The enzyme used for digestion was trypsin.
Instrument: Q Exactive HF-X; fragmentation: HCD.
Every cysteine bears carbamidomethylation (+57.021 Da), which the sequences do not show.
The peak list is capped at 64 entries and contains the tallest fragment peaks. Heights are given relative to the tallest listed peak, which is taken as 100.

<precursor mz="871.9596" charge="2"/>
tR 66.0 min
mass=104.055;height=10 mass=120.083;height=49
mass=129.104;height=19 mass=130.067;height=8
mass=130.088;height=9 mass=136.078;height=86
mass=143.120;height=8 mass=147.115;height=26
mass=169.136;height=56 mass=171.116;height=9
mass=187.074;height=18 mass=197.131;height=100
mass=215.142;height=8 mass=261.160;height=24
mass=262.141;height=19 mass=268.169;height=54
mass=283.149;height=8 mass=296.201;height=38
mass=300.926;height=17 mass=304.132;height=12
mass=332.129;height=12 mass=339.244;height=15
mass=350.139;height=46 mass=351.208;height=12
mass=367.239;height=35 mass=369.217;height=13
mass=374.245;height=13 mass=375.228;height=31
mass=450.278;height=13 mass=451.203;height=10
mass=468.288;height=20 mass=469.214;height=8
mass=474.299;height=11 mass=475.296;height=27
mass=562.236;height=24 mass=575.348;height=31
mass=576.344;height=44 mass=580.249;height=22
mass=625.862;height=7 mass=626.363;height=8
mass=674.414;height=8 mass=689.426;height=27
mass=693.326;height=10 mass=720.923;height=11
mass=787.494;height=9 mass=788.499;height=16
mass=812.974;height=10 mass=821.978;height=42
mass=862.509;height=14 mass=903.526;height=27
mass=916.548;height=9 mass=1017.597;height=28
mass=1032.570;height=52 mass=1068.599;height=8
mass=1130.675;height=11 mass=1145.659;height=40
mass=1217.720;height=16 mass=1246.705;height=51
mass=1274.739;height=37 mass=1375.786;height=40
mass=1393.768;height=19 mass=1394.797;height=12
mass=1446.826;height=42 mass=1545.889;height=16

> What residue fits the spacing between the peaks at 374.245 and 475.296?
Taking the difference yields 101.051, in agreement with threonine (T), residue mass 101.048.

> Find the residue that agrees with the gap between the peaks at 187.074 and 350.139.
For a gap of 163.065, the match is tyrosine (Y), with residue mass 163.063.

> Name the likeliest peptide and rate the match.
EGYFTLEDVLTTLNK, probability 0.99

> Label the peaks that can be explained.
147.115 is y1; 261.160 is y2; 374.245 is y3; 475.296 is y4; 576.344 is y5; 689.426 is y6; 788.499 is y7; 903.526 is y8; 1032.570 is y9; 1145.659 is y10; 1246.705 is y11; 1393.768 is y12; 187.074 is b2; 350.139 is b3; 129.104 is y1-H2O; 130.088 is y1-NH3; 332.129 is b3-H2O; 580.249 is b5-H2O; 215.142 is int(TL); 469.214 is int(GYFT); 120.083 is F immonium; 136.078 is Y immonium
Looks chimeric with: VPVATGSLTELVTVLDK/2 at m/z 871.51, with 197.131 is b2; 262.141 is y2; 296.201 is b3; 367.239 is b4; 375.228 is y3; 468.288 is b5; 474.299 is y4; 575.348 is y5; 674.414 is y6; 916.548 is y8; 1017.597 is y9; 1130.675 is y10; 1217.720 is y11; 1274.739 is y12; 1375.786 is y13; 1446.826 is y14; 1545.889 is y15